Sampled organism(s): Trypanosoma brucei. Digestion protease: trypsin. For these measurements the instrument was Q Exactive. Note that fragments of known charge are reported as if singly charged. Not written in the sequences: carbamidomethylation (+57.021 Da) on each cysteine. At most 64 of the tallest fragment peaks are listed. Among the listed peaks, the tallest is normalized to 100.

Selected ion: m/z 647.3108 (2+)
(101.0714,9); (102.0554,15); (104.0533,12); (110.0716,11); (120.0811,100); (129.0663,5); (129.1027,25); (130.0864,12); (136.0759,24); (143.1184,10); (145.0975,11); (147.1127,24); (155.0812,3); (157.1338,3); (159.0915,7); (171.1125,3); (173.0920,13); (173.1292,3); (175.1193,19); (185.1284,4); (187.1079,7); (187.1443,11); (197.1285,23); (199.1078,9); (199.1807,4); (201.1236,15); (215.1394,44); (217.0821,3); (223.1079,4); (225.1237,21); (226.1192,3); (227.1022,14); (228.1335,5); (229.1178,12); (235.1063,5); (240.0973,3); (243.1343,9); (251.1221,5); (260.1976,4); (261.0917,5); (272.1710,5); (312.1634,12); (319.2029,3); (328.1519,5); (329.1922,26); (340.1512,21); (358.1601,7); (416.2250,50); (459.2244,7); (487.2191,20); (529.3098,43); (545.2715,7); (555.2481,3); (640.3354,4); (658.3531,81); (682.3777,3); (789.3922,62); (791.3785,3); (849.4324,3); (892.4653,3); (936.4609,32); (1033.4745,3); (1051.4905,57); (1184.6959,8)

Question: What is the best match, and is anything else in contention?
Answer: ELDFMELSPGR - 0.99

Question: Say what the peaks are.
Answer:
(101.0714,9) unknown; (102.0554,15) a(1)+; (104.0533,12) immonium M; (110.0716,11) unknown; (120.0811,100) immonium F; (129.0663,5) unknown; (129.1027,25) unknown; (130.0864,12) unknown; (136.0759,24) unknown; (143.1184,10) unknown; (145.0975,11) unknown; (147.1127,24) unknown; (155.0812,3) int PG; (157.1338,3) unknown; (159.0915,7) unknown; (171.1125,3) unknown; (173.0920,13) unknown; (173.1292,3) int LS-CO; (175.1193,19) y(1)+; (185.1284,4) unknown; (187.1079,7) unknown; (187.1443,11) unknown; (197.1285,23) unknown; (199.1078,9) unknown; (199.1807,4) unknown; (201.1236,15) int LS; (215.1394,44) a(2)+; (217.0821,3) unknown; (223.1079,4) unknown; (225.1237,21) b(2)-H2O+; (226.1192,3) unknown; (227.1022,14) unknown; (228.1335,5) unknown; (229.1178,12) int LD; (235.1063,5) unknown; (240.0973,3) unknown; (243.1343,9) b(2)+; (251.1221,5) unknown; (260.1976,4) unknown; (261.0917,5) int ME; (272.1710,5) unknown; (312.1634,12) y(3)-NH3+; (319.2029,3) unknown; (328.1519,5) unknown; (329.1922,26) y(3)+; (340.1512,21) b(3)-H2O+; (358.1601,7) b(3)+; (416.2250,50) y(4)+; (459.2244,7) unknown; (487.2191,20) b(4)-H2O+; (529.3098,43) y(5)+; (545.2715,7) unknown; (555.2481,3) unknown; (640.3354,4) y(6)-H2O+; (658.3531,81) y(6)+; (682.3777,3) unknown; (789.3922,62) y(7)+; (791.3785,3) unknown; (849.4324,3) unknown; (892.4653,3) unknown; (936.4609,32) y(8)+; (1033.4745,3) y(9)-H2O+; (1051.4905,57) y(9)+; (1184.6959,8) unknown

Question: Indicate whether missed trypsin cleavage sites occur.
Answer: None.